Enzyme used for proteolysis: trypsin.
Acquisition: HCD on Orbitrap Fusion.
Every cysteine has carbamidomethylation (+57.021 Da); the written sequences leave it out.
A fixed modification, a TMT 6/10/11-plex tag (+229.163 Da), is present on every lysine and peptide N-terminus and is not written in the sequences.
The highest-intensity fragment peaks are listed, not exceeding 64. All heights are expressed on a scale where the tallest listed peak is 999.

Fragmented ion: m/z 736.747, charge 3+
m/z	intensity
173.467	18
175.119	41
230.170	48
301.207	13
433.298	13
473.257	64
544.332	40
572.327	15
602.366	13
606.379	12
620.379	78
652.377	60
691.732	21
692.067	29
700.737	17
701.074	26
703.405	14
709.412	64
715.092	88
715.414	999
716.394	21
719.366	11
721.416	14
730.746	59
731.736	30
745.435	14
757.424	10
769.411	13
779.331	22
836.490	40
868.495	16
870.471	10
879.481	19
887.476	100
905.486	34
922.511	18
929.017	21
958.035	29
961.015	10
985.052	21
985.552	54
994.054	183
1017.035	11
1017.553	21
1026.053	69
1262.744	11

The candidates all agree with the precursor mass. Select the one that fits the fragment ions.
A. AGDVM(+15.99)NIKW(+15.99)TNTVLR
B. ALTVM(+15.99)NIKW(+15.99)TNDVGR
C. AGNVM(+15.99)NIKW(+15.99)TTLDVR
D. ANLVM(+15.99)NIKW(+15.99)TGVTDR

The peptide is AGDVM(+15.99)NIKW(+15.99)TNTVLR (A). Count of matched b and y ions: 14 for A, 3 for B, 3 for C and 3 for D.

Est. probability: 90%
Assignments: 715.41 precursor-CH4SO+++; 887.48 y7-H2O+; 473.26 b3+; 652.38 b8++; 730.75 precursor-H2O+++; 230.17 intact tag; 175.12 y1+; 544.33 a4+; 836.49 y12-CH4SO++; 905.49 y7+; 1017.55 b14++; 868.50 y12++; 572.33 b4+; 745.44 y10++; 703.41 y6+; 602.37 y5+; 301.21 b1+; 1262.74 y8+; 719.37 b5+; 961.02 b13++